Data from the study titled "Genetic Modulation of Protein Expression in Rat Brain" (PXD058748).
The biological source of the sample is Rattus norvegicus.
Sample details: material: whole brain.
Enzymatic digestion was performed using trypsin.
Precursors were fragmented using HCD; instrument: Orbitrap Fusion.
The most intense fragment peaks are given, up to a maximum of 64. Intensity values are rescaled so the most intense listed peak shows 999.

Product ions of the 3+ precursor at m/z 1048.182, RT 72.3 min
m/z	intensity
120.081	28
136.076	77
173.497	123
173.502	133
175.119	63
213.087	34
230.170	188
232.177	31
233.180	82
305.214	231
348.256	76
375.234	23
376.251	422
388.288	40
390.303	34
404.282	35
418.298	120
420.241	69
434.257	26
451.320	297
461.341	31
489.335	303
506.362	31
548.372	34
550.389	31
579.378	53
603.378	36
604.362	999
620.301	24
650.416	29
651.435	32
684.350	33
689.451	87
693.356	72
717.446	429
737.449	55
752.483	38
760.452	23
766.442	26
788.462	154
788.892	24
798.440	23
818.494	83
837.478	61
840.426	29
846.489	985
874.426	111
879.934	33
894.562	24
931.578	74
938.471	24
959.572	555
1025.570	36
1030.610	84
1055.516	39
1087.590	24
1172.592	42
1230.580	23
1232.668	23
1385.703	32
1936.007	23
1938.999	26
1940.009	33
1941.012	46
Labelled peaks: 451.320 y(1), 579.378 y(2), 650.416 y(3), 737.449 y(4), 1385.703 y(9), 418.298 b(1), 693.356 b(3), 840.426 b(4), 1055.516 b(7), 684.350 y(9)-H2O^2+, 788.892 b(12)-H2O^2+, 390.303 a(1), 120.081 imm F, 136.076 imm Y, 305.214 whole tag
First choice: [TMTpro]-LC[Carbamidomethyl]DFGSATTISHYPDYSWSAQK[TMTpro] - 0.90
Formula: C129[13C]14H210N30[15N]4O43S | Bonds covered: 9 of 21 | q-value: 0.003 | Taxon: Rattus norvegicus | Residues whose order the peaks leave open: C2-D3, G5-A7, T8-Y13, P14-W18